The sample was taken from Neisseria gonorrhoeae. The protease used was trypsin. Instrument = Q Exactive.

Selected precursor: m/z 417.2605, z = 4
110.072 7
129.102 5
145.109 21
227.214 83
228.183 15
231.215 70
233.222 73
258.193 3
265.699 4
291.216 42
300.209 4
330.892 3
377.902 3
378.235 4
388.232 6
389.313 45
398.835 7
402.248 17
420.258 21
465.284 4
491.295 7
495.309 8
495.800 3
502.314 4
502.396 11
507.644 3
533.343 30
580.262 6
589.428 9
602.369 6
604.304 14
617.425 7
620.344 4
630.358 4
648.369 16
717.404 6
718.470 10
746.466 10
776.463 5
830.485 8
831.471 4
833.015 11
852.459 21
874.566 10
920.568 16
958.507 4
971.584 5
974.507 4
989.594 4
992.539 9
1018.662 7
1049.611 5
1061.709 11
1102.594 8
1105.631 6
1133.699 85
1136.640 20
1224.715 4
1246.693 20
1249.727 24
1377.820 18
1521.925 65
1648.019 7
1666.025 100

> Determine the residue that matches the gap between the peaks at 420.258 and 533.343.
The gap is 113.085, which matches leucine or isoleucine (L/I), residue mass 113.084.

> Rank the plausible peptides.
(itraq4)-K(itraq4)LSEK(itraq4)DLEK(itraq4)
Est. probability: 99%

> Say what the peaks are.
[(145.109, "whole tag"), (265.699, "b2^2+"), (291.216, "y1"), (300.209, "b3-H2O^2+"), (389.313, "a1"), (402.248, "y2-H2O"), (420.258, "y2"), (502.396, "a2"), (533.343, "y3"), (589.428, "a3"), (604.304, "SEK(itraq4)D internal"), (617.425, "b3"), (630.358, "y4-H2O"), (648.369, "y4"), (718.470, "a4"), (746.466, "b4"), (920.568, "y5"), (1018.662, "b5"), (1049.611, "y6"), (1133.699, "b6"), (1136.640, "y7"), (1249.727, "y8"), (1666.025, "parent")]

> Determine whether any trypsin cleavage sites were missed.
2 skipped, after K1 and K5.

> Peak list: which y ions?
y1, y2, y3, y4, y5, y6, y7 and y8.

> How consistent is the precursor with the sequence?
Theoretical m/z 417.2613; mass error -1.9 ppm.